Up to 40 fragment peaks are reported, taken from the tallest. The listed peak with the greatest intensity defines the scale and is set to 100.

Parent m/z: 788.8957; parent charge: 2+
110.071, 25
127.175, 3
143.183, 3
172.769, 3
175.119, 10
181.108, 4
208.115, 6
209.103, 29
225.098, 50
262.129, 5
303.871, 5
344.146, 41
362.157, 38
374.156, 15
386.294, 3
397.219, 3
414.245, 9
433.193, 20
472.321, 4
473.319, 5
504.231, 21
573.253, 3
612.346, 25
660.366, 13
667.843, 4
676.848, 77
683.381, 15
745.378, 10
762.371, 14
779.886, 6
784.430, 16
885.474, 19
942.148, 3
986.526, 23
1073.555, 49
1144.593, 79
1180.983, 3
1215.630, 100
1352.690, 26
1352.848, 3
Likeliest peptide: SHHAASTTTAPTPAAR, 0.99
PTMs: none; Formula: C65H105N23O23; Mass error: +0.9 ppm; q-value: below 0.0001; Residues whose order the peaks leave open: P11-T12, P13-A15
Assigned peaks: y13 (1215.63) | y12 (1144.59) | y14(2+) (676.85) | b2 (225.10) | y11 (1073.56) | b3-H2O (344.15) | b3 (362.16) | HA internal (209.10) | y14 (1352.69) | y6 (612.35) | H immonium (110.07) | y10 (986.53) | b5 (504.23) | b4 (433.19) | y9 (885.47) | y8 (784.43) | y7 (683.38) | y1 (175.12) | y15(2+) (745.38) | y4 (414.25) | prec-H2O(2+) (779.89) | y14-H2O(2+) (667.84) | HA-CO internal (181.11) | b6-H2O (573.25) | y4-NH3 (397.22)

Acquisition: Sample organism: Homo sapiens. Sample details: material: right atrium biopsy; clinical group: mitral valve regurgitation; fraction: 5. Protein digestion was performed with trypsin. Instrument and fragmentation method: Q Exactive, HCD.